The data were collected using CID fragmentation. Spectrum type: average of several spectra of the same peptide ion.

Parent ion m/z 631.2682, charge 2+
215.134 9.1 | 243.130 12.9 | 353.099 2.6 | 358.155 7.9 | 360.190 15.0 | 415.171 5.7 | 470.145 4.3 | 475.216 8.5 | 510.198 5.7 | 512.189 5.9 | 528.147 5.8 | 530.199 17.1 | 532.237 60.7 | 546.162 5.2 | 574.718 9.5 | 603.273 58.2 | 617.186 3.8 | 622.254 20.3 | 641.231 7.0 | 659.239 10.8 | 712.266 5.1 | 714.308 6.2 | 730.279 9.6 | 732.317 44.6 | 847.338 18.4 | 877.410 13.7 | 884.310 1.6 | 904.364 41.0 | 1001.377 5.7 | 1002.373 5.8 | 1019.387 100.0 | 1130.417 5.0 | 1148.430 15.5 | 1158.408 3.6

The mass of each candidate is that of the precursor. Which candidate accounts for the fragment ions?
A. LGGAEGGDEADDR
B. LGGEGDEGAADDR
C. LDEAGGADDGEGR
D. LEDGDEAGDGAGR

D - LEDGDEAGDGAGR. b and y ions with a match: 2 for A, 2 for B, 4 for C and 17 for D.

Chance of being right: 99%
Marked peaks: a2 = 215.134 | b2 = 243.130 | b3 = 358.155 | y4 = 360.190 | b4 = 415.171 | y5 = 475.216 | y11^2 = 510.198 | b5-18 = 512.189 | b5 = 530.199 | y6 = 532.237 | y12^2 = 574.718 | y7 = 603.273 | prec-18^2 = 622.254 | b6-18 = 641.231 | b6 = 659.239 | b7-18 = 712.266 | y8-18 = 714.308 | b7 = 730.279 | y8 = 732.317 | y9 = 847.338 | b9-18 = 884.310 | y10 = 904.364 | y11-18 = 1001.377 | y11-17 = 1002.373 | y11 = 1019.387 | y12-18 = 1130.417 | y12 = 1148.430